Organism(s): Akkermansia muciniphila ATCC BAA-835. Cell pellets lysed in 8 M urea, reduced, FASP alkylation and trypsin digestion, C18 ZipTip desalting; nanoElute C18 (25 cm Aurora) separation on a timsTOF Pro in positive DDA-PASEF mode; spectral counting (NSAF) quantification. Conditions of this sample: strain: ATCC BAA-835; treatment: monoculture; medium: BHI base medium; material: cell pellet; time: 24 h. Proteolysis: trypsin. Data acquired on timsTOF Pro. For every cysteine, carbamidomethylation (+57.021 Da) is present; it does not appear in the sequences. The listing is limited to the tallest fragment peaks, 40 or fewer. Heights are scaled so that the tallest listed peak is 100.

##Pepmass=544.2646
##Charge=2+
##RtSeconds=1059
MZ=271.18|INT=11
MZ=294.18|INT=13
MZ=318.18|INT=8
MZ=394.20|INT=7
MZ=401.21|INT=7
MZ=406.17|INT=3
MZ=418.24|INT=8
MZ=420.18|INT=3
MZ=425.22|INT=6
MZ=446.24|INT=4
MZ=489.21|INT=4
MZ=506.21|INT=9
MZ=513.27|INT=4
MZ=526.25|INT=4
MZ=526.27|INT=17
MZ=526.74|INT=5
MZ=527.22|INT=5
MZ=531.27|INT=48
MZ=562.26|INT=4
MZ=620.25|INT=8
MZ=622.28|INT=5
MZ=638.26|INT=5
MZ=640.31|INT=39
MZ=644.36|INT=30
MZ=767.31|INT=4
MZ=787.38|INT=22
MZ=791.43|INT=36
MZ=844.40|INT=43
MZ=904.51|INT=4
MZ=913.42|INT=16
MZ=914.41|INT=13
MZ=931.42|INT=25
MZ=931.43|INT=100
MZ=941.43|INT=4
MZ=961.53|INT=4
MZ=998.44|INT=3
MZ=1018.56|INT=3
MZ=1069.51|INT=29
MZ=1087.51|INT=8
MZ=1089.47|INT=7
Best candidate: GVSGFNTMFK (confident, 99%)
PTMs: none; Molecular formula: C49H74N12O14S; Calculated monoisotopic mass: 1086.5168 Da; Error: -2.0 ppm; Explained intensity: 50%; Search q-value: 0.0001; Protein match: Enoyl-[acyl-carrier-protein] reductase [NADH] (Amuc_1642, B2UM18); Residues: 203-212; Species: Akkermansia muciniphila; Observed mass: 1086.515 Da
Annotated peaks: 294.18: y2; 394.20: y6^2; 406.17: int(SGFN); 425.22: y3; 526.27: y4; 562.26: b6; 640.31: y5; 787.38: y6; 844.40: y7; 913.42: y8-18; 914.41: y8-17; 931.43: y8; 941.43: b9